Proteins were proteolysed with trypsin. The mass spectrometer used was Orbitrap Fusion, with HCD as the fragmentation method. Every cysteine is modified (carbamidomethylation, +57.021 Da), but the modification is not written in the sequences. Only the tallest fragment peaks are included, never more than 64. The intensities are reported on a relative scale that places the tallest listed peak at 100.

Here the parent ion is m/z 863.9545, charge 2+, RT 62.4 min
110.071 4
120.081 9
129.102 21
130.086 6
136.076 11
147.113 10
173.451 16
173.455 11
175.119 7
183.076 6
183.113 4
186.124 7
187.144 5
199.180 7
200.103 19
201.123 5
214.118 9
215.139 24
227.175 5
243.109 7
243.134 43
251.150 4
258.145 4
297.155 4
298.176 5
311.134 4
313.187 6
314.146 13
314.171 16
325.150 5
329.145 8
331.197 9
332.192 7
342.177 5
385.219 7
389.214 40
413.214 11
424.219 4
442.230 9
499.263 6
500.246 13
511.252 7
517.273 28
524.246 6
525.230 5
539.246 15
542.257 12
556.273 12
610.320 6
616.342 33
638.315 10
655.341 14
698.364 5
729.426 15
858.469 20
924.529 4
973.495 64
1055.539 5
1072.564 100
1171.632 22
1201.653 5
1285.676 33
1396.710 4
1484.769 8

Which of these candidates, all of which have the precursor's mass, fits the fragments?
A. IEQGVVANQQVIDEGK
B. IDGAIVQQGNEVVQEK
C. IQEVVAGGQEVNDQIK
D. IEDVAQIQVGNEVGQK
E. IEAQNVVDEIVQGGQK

E, sequence IEAQNVVDEIVQGGQK. Matched b and y ions per candidate: 3 for A, 1 for B, 2 for C, 4 for D and 17 for E.

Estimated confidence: 0.99
Identified fragments:
1072.564 y10
973.495 y9
243.134 b2
389.214 y4
616.342 y6
1285.676 y12
517.273 y5
215.139 a2
1171.632 y11
129.102 y1-H2O
858.469 y8
200.103 int AQ
314.171 b3
539.246 b5-NH3
729.426 y7
655.341 b6
314.146 int AQN
500.246 y5-NH3
556.273 b5
413.214 int AQNV
147.113 y1
638.315 b6-NH3
214.118 int NV
442.230 b4
1484.769 y14
329.145 int EAQ
243.109 int QN
186.124 int NV-CO
332.192 y3
313.187 int NVV
130.086 y1-NH3
342.177 int QNV
698.364 y13-H2O++
1055.539 y10-NH3
311.134 int EAQ-H2O
258.145 y2-NH3
1396.710 y13-NH3
424.219 b4-H2O